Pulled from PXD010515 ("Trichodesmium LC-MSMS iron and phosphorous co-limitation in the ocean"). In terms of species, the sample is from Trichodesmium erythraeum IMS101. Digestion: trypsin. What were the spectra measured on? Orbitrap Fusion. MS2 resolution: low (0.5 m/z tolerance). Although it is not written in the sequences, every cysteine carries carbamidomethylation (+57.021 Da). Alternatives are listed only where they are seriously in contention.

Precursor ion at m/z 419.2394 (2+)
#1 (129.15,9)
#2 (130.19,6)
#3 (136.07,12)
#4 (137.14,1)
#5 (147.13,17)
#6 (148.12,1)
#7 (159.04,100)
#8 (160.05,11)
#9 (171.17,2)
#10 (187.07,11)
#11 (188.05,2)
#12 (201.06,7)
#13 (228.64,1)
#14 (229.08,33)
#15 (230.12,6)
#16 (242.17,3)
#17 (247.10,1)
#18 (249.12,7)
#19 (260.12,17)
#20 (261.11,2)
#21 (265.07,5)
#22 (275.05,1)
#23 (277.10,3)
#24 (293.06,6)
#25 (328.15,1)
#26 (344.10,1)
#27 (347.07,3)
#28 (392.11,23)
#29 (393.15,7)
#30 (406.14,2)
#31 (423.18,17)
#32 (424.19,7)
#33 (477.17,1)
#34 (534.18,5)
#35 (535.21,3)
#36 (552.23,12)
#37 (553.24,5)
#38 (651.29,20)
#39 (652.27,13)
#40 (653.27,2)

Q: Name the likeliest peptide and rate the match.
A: SVVEYLK - near certain, 99%

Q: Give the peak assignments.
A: immonium Y = 136.07; y1 = 147.13; a2 = 159.04; b2 = 187.07; y2-H2O = 242.17; y2 = 260.12; y3 = 423.18; y4-H2O = 534.18; y4 = 552.23; y4 isotope = 553.24; y5 = 651.29

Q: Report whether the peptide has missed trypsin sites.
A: Zero missed sites.

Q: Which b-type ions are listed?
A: b2.